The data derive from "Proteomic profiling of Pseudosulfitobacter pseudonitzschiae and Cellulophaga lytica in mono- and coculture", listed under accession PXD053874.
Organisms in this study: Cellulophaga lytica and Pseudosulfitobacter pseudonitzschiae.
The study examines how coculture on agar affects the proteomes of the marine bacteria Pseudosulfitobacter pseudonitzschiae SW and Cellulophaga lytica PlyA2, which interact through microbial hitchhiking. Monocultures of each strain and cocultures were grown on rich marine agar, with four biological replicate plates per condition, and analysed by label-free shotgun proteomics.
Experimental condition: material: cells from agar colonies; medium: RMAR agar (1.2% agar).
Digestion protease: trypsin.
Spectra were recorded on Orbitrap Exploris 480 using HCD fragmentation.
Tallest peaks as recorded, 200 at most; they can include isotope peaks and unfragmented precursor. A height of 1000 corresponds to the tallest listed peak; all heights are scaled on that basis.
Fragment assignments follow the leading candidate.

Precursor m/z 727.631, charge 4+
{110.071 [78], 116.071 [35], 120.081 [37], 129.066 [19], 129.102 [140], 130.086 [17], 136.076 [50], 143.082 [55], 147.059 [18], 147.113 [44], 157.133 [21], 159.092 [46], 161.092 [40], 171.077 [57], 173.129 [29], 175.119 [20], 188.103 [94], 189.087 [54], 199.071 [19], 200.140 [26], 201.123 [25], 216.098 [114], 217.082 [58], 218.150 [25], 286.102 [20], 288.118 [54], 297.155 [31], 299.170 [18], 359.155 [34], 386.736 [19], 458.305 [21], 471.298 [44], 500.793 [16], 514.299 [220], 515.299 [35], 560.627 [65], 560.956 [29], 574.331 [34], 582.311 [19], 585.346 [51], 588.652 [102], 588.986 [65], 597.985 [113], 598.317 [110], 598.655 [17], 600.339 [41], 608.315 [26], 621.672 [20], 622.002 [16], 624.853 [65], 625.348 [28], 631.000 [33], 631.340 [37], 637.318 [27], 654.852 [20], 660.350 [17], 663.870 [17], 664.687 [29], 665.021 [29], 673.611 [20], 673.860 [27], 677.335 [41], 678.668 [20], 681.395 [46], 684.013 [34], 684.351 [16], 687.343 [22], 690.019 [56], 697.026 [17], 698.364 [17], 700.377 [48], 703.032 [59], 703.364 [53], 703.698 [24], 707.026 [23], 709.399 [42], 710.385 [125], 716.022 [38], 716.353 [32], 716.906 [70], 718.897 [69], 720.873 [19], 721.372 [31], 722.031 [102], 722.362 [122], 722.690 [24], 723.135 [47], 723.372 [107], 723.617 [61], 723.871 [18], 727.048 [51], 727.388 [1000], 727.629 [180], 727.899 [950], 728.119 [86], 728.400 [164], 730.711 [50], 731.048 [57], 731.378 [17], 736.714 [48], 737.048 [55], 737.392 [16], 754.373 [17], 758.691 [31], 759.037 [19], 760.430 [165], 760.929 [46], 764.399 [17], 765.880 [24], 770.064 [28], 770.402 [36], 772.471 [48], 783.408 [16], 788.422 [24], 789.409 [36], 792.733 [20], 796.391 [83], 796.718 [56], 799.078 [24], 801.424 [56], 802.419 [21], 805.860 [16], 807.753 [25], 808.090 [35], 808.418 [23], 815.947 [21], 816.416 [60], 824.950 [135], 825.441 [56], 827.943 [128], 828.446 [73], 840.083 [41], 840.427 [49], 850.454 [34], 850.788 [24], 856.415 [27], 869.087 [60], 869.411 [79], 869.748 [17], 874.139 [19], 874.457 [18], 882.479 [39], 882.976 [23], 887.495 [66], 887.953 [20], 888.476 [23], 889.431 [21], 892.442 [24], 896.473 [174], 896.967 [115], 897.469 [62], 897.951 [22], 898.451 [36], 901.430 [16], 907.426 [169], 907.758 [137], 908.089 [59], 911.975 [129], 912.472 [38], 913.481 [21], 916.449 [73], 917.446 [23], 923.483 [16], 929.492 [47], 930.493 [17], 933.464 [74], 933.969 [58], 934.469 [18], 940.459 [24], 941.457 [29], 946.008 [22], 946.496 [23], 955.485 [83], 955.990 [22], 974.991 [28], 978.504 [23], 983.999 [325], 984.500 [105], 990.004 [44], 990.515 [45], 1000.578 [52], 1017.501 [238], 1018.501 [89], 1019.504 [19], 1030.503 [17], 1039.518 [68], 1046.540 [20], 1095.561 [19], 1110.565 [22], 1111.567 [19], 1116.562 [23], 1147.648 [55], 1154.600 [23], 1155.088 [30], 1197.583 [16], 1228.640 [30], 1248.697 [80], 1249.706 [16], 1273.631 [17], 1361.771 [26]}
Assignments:
ion	m/z
y1 +K	147.11
y2 +A	218.15
y5 +PAQ	514.30
y6 +W	700.38
y7 +T	801.42
y8 +D	916.45
y9 +T	1017.50
y10 +V	1116.56
y15(3+)	560.63
y16(2+) +D	897.95
y17(2+) +A	933.46
y18(2+) +I	990.00
y18(3+)	660.35
y19(2+) +I	1046.54
y21(2+) +SE	1154.60
y21(3+)	770.06
y22(3+) +I	807.75
y23(3+) +K	850.45
y24(3+) +A	874.14
y25(4+) +A	673.61
b2 +TD	217.08
b3 +A	288.12
b4 +A	359.16
b6 +KI	600.34
b8 +SE	816.42
b9 +I	929.49
b12 +IAD	1228.64
b16(2+)	827.94
b17(2+) +H	896.47
b17(3+)	597.99
b18(2+) +V	946.01
b18(3+)	631.00
b19(3+) +T	664.69
b20(3+) +D	703.03
b21(3+) +T	736.71
y1-H2O	129.10
y1-NH3	130.09
y2-H2O	200.14
y2-NH3	201.12
y7-H2O	783.41
y8-H2O	898.45
y16-NH3(2+)	889.43
b2-H2O	199.07
b17-NH3(2+)	887.95
b21-H2O(2+)	1095.56
a2	189.09
prec-H2O(4+)	723.14
prec(4+)	727.63
int PAQ	297.16
imm. H	110.07
imm. W	159.09
y5 iso1	515.30
b17(3+) iso1	598.32
b17(3+) iso2	598.66
b18(3+) iso1	631.34
b19(3+) iso1	665.02
y25(4+) iso1	673.86
b20(3+) iso1	703.36
b20(3+) iso2	703.70
b21(3+) iso1	737.05
y21(3+) iso1	770.40
y22(3+) iso1	808.09
y22(3+) iso2	808.42
b16(2+) iso1	828.45
y23(3+) iso1	850.79
b17(2+) iso1	896.97
b17(2+) iso2	897.47
y8 iso1	917.45
b9 iso1	930.49
y17(2+) iso1	933.97
y17(2+) iso2	934.47
y9 iso1	1018.50
y9 iso2	1019.50
Sequence: TDAAKISEIIADVRGNHVTDTWPAQAK
ID confidence: 99%
Mods: none; Share of listed intensity explained: 33%; Cleavages seen: 19 of 26; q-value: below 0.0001; Source protein: Large ribosomal subunit protein bL21 (rplU, F0RE87); Order not shown by the fragments: T1-D2, S7-E8, V13-N16, P23-Q25